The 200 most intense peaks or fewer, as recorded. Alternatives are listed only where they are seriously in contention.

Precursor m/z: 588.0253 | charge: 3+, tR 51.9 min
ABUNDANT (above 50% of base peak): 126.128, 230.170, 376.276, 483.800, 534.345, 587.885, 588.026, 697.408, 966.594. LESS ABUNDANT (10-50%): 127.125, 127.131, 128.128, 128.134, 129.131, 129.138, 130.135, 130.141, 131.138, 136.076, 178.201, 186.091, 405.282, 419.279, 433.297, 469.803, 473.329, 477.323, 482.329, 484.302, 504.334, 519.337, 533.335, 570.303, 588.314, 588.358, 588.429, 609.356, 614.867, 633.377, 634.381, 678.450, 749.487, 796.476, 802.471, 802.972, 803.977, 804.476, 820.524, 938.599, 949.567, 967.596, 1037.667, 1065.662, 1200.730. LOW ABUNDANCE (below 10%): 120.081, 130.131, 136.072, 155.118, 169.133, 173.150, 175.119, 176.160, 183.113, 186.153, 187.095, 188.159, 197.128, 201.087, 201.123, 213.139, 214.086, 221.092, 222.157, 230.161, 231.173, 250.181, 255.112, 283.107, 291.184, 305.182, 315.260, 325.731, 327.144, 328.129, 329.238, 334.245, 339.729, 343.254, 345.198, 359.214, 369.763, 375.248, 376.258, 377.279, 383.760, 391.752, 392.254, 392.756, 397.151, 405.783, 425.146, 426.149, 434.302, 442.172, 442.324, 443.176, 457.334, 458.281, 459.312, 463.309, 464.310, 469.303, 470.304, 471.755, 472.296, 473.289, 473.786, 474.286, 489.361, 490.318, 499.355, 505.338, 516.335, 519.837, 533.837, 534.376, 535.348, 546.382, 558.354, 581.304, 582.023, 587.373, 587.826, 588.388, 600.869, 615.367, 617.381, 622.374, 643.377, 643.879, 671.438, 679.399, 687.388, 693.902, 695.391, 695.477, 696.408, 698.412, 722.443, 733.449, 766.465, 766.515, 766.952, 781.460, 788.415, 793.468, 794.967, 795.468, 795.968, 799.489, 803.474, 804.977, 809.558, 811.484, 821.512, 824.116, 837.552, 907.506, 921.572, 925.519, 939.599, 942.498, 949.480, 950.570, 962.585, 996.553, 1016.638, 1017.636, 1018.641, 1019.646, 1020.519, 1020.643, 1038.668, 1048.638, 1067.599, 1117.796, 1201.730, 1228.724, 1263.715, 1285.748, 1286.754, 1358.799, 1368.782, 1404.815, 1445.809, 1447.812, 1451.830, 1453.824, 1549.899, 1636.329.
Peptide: (+229.16)-LRPVAAEVYGTK(+229.16), probability 0.99
PTMs: a TMT 6/10/11-plex tag on the N-terminus and a TMT 6/10/11-plex tag on K12 | Chemical formula: C75[13C]8H138N18[15N]2O21 | Calculated mass: 1761.0554 Da | Precursor error: -0.8 ppm | Cleavages seen: 10 of 11 | Source protein: Lactotransferrin (Ltf, P08071) | Residues: 92-103 | Organism: Mus musculus | Residues the ladder does not order: P3-V4
Identified fragments:
376.276 → y1
477.323 → y2
534.345 → y3
697.408 → y4
796.476 → y5
925.519 → y6
996.553 → y7
1067.599 → y8
1263.715 → y10
343.254 → b1
499.355 → b2
250.181 → b2++
695.477 → b4
766.515 → b5
383.760 → b5++
837.552 → b6
419.279 → b6++
966.594 → b7
483.800 → b7++
1065.662 → b8
533.335 → b8++
1228.724 → b9
614.867 → b9++
1285.748 → b10
643.377 → b10++
693.902 → b11++
459.312 → y2-H2O
230.161 → y2-H2O++
516.335 → y3-H2O
679.399 → y4-H2O
907.506 → y6-H2O
482.329 → b2-NH3
678.450 → b4-NH3
339.729 → b4-NH3++
749.487 → b5-NH3
375.248 → b5-NH3++
820.524 → b6-NH3
949.567 → b7-NH3
1048.638 → b8-NH3
1368.782 → b11-H2O
315.260 → a1
809.558 → a6
938.599 → a7
1037.667 → a8
1200.730 → a9
582.023 → precursor-H2O+++
588.026 → precursor+++
169.133 → int PV-CO
197.128 → int PV
201.087 → int AE
221.092 → int YG
136.076 → immonium Y
230.170 → intact tag
126.128 → tag reporter
127.125 → tag reporter
127.131 → tag reporter
128.128 → tag reporter
128.134 → tag reporter
129.131 → tag reporter
129.138 → tag reporter
130.131 → tag reporter
130.135 → tag reporter
130.141 → tag reporter
131.138 → tag reporter
231.173 → intact tag isotope
377.279 → y1 isotope
484.302 → b7++ isotope
533.837 → b8++ isotope
535.348 → y3 isotope
588.358 → precursor+++ isotope
615.367 → b9++ isotope
643.879 → b10++ isotope
698.412 → y4 isotope
939.599 → a7 isotope
950.570 → b7-NH3 isotope
967.596 → b7 isotope
1038.668 → a8 isotope
1201.730 → a9 isotope
1286.754 → b10 isotope

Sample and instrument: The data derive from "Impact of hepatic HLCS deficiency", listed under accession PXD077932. Derived from Mus musculus. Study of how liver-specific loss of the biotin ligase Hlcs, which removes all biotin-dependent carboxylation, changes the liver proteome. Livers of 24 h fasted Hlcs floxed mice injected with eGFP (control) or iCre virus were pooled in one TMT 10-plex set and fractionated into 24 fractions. Conditions of this sample: run type: fraction series; material: liver; genotype: Hlcs floxed; time: 24 h fasted; tmt mix: eGFP-injected control and iCre-injected Hlcs liver knockout; fraction: 10. Proteins were digested with trypsin. Fragmentation by HCD; spectra measured on Orbitrap Fusion Lumos.